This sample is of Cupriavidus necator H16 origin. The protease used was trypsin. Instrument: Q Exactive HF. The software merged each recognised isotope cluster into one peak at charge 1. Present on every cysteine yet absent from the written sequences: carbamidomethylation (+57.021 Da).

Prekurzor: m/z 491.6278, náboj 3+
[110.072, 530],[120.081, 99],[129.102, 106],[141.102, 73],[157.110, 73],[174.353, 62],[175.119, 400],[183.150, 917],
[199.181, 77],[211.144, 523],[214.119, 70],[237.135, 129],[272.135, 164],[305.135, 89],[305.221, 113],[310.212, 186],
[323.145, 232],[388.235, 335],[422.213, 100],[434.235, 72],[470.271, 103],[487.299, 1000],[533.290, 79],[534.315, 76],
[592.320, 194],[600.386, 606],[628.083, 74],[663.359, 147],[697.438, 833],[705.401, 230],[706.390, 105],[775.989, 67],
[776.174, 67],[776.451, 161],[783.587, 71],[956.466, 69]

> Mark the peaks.
175.119 = y1; 388.235 = y3; 487.299 = y4; 600.386 = y5; 697.438 = y6; 323.145 = b3; 422.213 = b4; 592.320 = b6; 705.401 = b7; 776.451 = b8; 157.110 = y1-H2O; 272.135 = y2-NH3; 470.271 = y4-NH3; 305.135 = b3-H2O; 534.315 = b11-H2O²⁺; 183.150 = int PL-CO; 211.144 = int PL; 214.119 = int VN; 237.135 = int HV; 310.212 = int PLV; 110.072 = imm H

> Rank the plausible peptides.
GQHVGLLAPLVVNR [confident, 99%]

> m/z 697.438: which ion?
Peak m/z 697.438 -> y6: the last 6 residues (PLVVNR), charge 1+.